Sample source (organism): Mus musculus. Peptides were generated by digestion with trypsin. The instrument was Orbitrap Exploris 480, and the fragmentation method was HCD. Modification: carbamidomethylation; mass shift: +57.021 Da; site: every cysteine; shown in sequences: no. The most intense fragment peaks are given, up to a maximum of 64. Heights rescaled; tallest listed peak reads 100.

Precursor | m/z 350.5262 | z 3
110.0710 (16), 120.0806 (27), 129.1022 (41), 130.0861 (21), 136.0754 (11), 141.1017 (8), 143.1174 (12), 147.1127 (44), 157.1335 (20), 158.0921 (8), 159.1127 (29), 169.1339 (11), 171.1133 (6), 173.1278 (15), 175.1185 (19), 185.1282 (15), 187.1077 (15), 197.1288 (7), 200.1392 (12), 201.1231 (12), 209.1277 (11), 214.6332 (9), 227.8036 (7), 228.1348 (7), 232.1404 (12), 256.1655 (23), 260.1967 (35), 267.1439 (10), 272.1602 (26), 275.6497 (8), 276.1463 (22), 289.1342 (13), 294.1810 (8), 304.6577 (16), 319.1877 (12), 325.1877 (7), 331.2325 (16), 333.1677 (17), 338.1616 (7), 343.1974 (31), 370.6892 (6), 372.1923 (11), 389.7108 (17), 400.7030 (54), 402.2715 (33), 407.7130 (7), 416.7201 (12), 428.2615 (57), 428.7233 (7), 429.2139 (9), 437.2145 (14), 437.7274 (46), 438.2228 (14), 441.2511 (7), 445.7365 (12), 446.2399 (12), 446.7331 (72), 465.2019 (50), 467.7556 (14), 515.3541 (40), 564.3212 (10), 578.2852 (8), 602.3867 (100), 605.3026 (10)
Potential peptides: {"TIGVDFLER": 0.90}
Mods: none; Mass error: +1.4 ppm; Explained intensity: 10%; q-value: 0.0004; Source protein: Ras-related protein Rab-23 (Rab23, P35288); Taxon: Mus musculus
Ions assigned:
Imm-F	120.0806
y1-NH3	158.0921
y1	175.1185
b2-H2O	197.1288
y3(2+)	209.1277
b3	272.1602
y6(2+)	389.7108
y4	564.3212